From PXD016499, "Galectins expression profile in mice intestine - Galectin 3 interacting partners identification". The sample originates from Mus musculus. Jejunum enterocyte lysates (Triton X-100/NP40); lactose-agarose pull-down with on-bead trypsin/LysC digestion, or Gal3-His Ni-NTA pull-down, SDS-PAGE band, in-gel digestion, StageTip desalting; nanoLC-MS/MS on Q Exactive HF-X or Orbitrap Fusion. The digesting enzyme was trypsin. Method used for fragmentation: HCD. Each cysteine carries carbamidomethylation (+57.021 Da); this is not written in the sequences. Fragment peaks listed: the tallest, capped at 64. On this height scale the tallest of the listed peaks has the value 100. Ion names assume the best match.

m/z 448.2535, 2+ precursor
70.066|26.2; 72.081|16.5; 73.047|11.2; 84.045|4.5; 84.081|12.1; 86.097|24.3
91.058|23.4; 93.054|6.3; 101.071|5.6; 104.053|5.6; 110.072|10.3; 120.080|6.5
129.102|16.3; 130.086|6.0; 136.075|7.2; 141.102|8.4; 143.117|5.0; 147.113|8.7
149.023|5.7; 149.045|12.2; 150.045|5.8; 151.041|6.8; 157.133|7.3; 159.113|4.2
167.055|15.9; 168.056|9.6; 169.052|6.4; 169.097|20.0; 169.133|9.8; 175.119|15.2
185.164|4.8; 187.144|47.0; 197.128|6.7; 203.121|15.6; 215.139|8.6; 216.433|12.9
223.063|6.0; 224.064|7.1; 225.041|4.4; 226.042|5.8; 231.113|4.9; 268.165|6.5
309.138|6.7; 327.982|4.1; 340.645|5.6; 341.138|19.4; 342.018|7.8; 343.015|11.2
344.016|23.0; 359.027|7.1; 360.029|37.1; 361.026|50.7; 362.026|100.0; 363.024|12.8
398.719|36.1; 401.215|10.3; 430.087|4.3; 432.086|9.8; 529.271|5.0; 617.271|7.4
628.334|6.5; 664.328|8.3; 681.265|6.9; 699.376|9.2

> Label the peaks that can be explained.
175.119 [y1 +R], 401.215 [y3 +PE], 529.271 [y4 +Q], 628.334 [y5 +V], 699.376 [y6 +A], 398.719 [y7^2 +P], 197.128 [b2 +VP], 268.165 [b3 +A], 169.133 [a2], 70.066 [P immonium], 72.081 [V immonium], 84.045 [E-H2O immonium], 101.071 [Q immonium]

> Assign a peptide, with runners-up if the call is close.
VPAVQPER, very strong, 99%

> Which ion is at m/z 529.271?
The ion y4 gives the peak at m/z 529.271; it corresponds to the last 4 residues (QPER), charge 1+.